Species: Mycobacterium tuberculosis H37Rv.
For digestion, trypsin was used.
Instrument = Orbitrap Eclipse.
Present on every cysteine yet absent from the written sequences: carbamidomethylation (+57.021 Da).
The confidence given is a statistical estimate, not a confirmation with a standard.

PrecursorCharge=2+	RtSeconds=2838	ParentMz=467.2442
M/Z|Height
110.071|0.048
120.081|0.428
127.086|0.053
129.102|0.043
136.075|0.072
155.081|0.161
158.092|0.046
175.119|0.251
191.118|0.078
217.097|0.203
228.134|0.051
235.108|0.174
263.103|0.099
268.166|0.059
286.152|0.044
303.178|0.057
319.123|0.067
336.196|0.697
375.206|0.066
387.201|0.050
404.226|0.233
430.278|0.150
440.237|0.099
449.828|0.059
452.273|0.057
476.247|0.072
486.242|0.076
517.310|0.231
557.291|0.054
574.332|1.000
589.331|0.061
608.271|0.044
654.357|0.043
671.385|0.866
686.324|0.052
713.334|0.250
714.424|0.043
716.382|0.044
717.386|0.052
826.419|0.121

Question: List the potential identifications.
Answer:
- FDPGLTQR (confidence 0.99)

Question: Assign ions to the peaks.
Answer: 175.119 (y1 +R), 303.178 (y2 +Q), 404.226 (y3 +T), 517.310 (y4 +L), 574.332 (y5 +G), 671.385 (y6 +P), 336.196 (y6^2), 263.103 (b2 +FD), 158.092 (y1-17), 286.152 (y2-17), 387.201 (y3-17), 654.357 (y6-17), 235.108 (a2), 127.086 (internal PG-28), 155.081 (internal PG), 268.166 (internal PGL), 120.081 (immonium F)

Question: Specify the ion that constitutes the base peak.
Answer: m/z 574.332 = y5; the last 5 residues (GLTQR), charge 1+.